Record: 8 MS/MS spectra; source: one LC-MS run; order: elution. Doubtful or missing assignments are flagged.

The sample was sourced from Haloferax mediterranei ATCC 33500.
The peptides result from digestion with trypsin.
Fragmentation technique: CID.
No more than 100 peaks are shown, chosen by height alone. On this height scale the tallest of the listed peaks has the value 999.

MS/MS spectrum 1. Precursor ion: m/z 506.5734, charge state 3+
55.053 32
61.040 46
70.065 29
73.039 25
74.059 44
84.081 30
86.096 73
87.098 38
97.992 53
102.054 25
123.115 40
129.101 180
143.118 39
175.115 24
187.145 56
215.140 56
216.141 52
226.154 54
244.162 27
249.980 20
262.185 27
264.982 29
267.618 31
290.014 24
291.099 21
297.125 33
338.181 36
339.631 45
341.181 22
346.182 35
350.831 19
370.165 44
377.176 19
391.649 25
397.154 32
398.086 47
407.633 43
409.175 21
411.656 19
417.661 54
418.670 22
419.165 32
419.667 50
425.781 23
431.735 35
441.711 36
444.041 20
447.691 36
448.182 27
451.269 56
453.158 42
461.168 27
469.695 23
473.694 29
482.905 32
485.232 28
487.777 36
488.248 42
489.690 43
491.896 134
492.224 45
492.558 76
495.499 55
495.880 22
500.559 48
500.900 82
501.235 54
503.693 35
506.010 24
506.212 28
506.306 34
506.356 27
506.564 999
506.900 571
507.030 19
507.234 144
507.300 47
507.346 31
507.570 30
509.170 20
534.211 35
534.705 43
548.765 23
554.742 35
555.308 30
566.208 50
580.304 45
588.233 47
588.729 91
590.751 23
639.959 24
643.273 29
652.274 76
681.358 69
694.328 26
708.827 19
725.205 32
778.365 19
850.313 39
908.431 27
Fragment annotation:
y1 +R	175.115
y2 +Y	338.181
y3 +I	451.269
y4 +E	580.304
y5 +T	681.358
y5^2	341.181
y9^2	588.233
y10^2 +K	652.274
y11^2 +L	708.827
b2 +TL	215.140
b5 +KPD	555.308
b7^2 +E[Cation:K]D	419.165
b8^2 +T	469.695
b9^2 +E	534.211
b10^2 +I	590.751
y6-H2O	778.365
y10-H2O^2	643.273
a1	74.059
a2	187.145
precursor-H2O^3	500.559
precursor-NH3^3	500.900
precursor^3	506.564
immonium P	70.065
immonium K-NH3	84.081
immonium L/I	86.096
immonium E	102.054
precursor-NH3^3 iso1	501.235
precursor^3 iso1	506.900
precursor^3 iso2	507.234
precursor^3 iso3	507.570
Match: TLKPDEDTEIYR + a potassium ion in place of a proton (+37.956 Da) (site open) (confidence 0.90)

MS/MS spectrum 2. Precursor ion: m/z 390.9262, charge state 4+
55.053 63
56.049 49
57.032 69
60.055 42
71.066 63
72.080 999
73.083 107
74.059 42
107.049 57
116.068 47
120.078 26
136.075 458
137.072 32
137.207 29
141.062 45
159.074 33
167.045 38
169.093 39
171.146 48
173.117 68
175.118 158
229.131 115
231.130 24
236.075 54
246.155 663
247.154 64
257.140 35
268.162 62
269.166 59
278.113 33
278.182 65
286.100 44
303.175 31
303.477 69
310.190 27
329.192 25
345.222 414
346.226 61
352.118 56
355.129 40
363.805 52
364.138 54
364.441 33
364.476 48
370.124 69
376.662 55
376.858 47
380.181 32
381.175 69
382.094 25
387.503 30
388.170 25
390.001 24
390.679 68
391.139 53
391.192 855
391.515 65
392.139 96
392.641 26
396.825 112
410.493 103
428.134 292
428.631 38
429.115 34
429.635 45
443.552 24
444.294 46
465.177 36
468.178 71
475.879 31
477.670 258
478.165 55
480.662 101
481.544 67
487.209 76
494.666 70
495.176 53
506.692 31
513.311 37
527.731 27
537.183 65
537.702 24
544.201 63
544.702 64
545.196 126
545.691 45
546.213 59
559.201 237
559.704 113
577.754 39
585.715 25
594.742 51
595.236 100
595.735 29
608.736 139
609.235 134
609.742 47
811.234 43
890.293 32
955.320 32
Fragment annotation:
y1 +R	175.118
y2 +A	246.155
y3 +V	345.222
y3^2	173.117
y4 +V	444.294
y12^3	487.209
b2 +TG	159.074
b7^2	428.134
b8^2 +V	477.670
b9^2 +Y	559.201
b10^2 +V	608.736
y2-NH3	229.131
a1	74.059
immonium V	72.080
immonium Y	136.075
immonium V iso1	73.083
y3 iso1	346.226
b9^2 iso1	559.704
b10^2 iso1	609.235
b10^2 iso2	609.742
Match: TGENHYDVYVVAR plus a calcium ion in place of two protons (+37.947 Da), site not determined (confidence 0.90)

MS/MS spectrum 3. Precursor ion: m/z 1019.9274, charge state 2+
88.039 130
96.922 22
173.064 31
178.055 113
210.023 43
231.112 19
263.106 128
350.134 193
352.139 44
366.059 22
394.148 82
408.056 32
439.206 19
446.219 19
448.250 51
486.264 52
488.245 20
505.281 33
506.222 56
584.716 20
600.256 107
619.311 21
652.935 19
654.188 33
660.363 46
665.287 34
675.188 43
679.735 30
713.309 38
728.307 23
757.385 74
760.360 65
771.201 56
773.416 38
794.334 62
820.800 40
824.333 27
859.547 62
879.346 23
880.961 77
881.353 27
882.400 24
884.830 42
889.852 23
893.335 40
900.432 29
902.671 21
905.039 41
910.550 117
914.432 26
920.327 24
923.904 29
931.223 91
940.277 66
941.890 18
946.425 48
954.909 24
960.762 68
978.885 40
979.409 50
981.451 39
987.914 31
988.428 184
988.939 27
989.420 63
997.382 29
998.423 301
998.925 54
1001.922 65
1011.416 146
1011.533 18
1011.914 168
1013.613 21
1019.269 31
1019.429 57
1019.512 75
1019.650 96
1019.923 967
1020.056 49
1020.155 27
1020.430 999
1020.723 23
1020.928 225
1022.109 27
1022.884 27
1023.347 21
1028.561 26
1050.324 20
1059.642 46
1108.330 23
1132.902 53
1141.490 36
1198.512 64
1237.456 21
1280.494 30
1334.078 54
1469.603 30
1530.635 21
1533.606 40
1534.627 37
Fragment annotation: none
Match: unknown

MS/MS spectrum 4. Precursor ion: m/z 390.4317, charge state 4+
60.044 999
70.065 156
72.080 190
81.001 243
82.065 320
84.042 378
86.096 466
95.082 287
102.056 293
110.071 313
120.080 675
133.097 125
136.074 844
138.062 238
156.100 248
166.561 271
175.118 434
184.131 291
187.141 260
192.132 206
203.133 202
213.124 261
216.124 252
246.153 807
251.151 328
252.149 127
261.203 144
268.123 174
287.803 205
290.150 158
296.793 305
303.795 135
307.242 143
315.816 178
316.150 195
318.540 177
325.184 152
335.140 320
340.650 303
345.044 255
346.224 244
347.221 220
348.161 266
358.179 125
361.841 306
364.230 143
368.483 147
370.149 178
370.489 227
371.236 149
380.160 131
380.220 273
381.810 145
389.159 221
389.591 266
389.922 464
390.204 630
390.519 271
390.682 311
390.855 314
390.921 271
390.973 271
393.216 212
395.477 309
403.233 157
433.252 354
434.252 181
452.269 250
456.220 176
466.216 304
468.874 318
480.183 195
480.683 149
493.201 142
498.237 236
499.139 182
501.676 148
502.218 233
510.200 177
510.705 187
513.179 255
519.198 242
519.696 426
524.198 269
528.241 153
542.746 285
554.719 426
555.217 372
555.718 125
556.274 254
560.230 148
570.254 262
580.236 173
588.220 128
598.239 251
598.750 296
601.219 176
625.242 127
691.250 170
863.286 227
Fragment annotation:
y1 +R	175.118
y2 +A	246.153
y3 +F	393.216
y4 +Y	556.274
y8^2	519.198
y9^2 +A	554.719
y10^2 +S	598.239
b2 +HL	251.151
b3 +L	364.230
b9^2	502.218
y8-H2O^2	510.200
b3-H2O	346.224
b4-H2O	433.252
b9-H2O^2	493.201
immonium S	60.044
immonium Q-NH3	84.042
immonium L/I	86.096
immonium H	110.071
immonium F	120.080
immonium Y	136.074
b4-H2O iso1	434.252
y8-H2O^2 iso1	510.705
y9^2 iso1	555.217
y9^2 iso2	555.718
Match: HLLSAEAQDYFAR, carrying a calcium ion in place of two protons (+37.947 Da) at an undetermined site (confidence 0.90)

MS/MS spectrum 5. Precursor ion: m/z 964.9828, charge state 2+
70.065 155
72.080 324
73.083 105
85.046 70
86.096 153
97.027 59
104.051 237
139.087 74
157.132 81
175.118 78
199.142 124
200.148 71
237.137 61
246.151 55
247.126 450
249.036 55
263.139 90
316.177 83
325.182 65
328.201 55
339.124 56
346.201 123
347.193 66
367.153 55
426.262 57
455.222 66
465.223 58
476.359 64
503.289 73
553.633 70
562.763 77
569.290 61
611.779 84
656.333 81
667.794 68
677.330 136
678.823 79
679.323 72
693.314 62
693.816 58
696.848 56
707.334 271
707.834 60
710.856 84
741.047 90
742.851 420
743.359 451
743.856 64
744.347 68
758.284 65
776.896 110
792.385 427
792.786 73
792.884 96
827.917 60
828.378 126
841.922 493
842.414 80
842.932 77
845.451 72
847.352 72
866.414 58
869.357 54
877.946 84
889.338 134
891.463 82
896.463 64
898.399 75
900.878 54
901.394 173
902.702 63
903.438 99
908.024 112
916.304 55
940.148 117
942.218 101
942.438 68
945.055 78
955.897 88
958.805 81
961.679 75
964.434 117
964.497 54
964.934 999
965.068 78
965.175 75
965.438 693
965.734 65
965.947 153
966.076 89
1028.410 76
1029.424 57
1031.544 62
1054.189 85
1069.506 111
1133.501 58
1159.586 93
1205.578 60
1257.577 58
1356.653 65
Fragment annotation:
y2 +VE	247.126
y3 +V	346.201
b2 +YV	263.139
b4 +CV	465.223
b7 +PHE	828.378
b9 +QL	1069.506
b11 +GM	1257.577
b12 +V	1356.653
b12^2	678.823
b13^2 +G	707.334
b14^2 +A	742.851
b15^2 +V	792.385
b16^2 +V	841.922
b17^2 +V	891.463
immonium P	70.065
immonium V	72.080
immonium L/I	86.096
immonium M	104.051
b12^2 iso1	679.323
b13^2 iso1	707.834
b14^2 iso1	743.359
b14^2 iso2	743.856
b15^2 iso1	792.884
Match: YVCVPHEQLGMVGAVVVE (confidence 0.99)

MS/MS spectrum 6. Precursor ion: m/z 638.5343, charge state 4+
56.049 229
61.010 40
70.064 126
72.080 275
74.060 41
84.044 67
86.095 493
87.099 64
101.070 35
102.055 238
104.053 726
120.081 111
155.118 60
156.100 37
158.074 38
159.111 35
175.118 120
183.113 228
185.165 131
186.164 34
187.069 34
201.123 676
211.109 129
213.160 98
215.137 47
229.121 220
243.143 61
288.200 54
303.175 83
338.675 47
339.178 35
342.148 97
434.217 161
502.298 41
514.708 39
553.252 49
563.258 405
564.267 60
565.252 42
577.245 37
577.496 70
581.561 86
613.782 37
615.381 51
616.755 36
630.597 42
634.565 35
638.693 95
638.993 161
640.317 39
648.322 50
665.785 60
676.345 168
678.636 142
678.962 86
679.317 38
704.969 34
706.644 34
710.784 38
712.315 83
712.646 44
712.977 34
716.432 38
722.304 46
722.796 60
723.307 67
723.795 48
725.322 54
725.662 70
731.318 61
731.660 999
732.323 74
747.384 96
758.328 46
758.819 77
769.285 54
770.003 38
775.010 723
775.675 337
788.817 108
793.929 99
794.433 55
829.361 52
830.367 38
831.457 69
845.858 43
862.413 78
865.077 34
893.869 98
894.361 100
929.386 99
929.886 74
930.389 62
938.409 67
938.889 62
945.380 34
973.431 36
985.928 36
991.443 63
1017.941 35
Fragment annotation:
y1 +R	175.118
y2 +Q	303.175
y3 +M	434.217
y4 +E	563.258
y5 +L	676.345
y5^2	338.675
y6 +A	747.384
y7 +D	862.413
y13^2	758.328
y15^2 +AA	829.361
y17^2 +FA	938.409
b2 +EV	229.121
b2-H2O	211.109
b3-H2O	342.148
a1	102.055
a2	201.123
internal DA	187.069
immonium V	72.080
immonium T	74.060
immonium E-H2O	84.044
immonium L/I	86.095
immonium Q	101.070
immonium M	104.053
immonium F	120.081
immonium L/I iso1	87.099
y5^2 iso1	339.178
y4 iso1	564.267
Match: EVMGTSAFAAATGQTVEDALEMQR and a calcium ion in place of two protons (+37.947 Da), position not fixed by the fragments (confidence 0.90)

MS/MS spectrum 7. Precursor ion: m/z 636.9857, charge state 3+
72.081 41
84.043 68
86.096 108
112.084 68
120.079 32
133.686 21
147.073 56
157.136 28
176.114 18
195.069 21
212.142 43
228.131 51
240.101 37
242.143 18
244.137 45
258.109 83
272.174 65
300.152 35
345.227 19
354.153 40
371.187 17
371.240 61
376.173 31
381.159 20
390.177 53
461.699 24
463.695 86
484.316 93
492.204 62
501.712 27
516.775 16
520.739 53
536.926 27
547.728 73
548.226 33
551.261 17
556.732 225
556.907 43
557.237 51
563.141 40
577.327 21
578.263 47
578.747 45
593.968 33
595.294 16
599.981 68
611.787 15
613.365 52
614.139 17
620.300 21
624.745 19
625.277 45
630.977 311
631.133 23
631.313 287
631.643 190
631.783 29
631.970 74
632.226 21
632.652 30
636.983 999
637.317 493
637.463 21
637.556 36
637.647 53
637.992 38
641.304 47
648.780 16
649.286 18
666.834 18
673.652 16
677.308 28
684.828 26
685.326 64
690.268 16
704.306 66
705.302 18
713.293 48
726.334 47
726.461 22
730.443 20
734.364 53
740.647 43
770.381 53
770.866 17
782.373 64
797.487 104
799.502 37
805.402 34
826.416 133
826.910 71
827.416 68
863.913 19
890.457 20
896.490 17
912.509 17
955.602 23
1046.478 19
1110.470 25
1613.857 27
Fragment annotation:
y2 +PR	272.174
y3 +V	371.240
y4 +L	484.316
y5 +E	613.365
y6 +L	726.461
y7 +A	797.487
y11^2	620.300
y12^2 +E	684.828
y13^2 +V	734.364
y15^2 +LA	826.416
y16^2 +Q	890.457
y16^3	593.968
b2 +EQ	258.109
b3 +L	371.187
y11-NH3^2	611.787
b2-H2O	240.101
precursor-H2O^3	630.977
precursor^3	636.983
immonium V	72.081
immonium L/I	86.096
immonium F	120.079
precursor-H2O^3 iso1	631.313
precursor-H2O^3 iso2	631.643
precursor^3 iso1	637.317
precursor^3 iso2	637.647
Match: EQLAVEAFADALELVPR, carrying a calcium ion in place of two protons (+37.947 Da) at an undetermined site (confidence 0.90)

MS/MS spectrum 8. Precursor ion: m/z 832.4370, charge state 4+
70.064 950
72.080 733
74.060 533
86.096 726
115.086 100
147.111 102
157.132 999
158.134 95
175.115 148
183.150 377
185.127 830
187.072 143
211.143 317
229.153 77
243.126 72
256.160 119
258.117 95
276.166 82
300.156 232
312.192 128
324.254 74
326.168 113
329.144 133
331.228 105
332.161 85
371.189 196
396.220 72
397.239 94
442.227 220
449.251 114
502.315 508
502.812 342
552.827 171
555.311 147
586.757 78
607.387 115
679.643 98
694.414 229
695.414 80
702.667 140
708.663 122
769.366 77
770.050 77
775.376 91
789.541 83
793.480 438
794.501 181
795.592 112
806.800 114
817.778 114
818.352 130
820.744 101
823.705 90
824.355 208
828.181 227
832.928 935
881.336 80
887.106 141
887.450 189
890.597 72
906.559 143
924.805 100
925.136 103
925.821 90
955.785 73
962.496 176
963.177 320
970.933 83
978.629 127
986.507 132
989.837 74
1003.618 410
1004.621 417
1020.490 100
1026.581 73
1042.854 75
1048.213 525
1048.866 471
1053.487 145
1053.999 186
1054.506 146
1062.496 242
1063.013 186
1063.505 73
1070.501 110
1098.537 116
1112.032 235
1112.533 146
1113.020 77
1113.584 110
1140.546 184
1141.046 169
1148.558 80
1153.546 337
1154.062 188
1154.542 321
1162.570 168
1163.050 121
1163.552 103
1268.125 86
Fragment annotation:
y1 +K	147.111
y1^2	74.060
y3 +LA	331.228
y5 +YI	607.387
y6 +S	694.414
y7 +V	793.480
y7^2	397.239
y8 +I	906.559
y9 +P	1003.618
y9^2	502.315
y10^2 +T	552.827
y24^3	887.106
y25^3 +L	924.805
y26^3 +L	962.496
y29^3 +DAA	1048.213
b2 +AL	185.127
b3 +D	300.156
b4 +A	371.189
b5 +A	442.227
b6 +L	555.311
b20^2	1062.496
b21^2 +V	1112.032
b22^2 +T	1162.570
y19-H2O^2	1026.581
b20-H2O^2	1053.487
b22-H2O^2	1153.546
a2	157.132
precursor-NH3^4	828.181
internal PL-CO	183.150
internal PL	211.143
internal TPI	312.192
immonium P	70.064
immonium V	72.080
immonium L/I	86.096
a2 iso1	158.134
y6 iso1	695.414
y25^3 iso1	925.136
y9 iso1	1004.621
b21^2 iso1	1112.533
Match: ALDAALLEYGDSLGHVYPLSVTPIVSYILAK, carrying a calcium ion in place of two protons (+37.947 Da) at an undetermined site (confidence 0.90)